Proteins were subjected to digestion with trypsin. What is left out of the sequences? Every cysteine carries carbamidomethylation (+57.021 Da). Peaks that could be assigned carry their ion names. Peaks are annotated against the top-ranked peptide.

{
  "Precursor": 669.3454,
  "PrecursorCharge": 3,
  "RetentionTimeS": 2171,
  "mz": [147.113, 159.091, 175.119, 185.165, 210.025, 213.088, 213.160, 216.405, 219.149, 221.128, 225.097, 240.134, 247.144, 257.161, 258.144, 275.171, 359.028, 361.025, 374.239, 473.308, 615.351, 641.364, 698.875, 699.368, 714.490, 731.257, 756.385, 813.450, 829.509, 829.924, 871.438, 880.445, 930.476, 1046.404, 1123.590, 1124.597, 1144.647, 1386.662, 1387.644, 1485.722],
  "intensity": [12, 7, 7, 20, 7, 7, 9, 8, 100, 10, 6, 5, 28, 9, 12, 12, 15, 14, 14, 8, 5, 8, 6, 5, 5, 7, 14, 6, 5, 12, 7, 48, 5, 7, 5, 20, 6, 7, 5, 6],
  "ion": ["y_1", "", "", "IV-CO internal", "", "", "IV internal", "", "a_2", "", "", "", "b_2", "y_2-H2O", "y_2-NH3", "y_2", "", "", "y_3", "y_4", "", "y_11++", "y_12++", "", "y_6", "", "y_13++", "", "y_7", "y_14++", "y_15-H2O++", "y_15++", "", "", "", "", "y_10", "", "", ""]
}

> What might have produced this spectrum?
FVTFDDHDTVDKIVVQK
Match confidence: 0.99
Runners-up: none in contention

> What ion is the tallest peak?
The ion a_2 gives the peak at m/z 219.149; it corresponds to the first 2 residues (FV), charge 1+, minus CO.

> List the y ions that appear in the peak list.
y1, y2, y3, y4, y6, y7, y10, y11, y12, y13, y14 and y15.

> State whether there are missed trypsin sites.
1, C-terminal to K12.

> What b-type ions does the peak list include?
b2.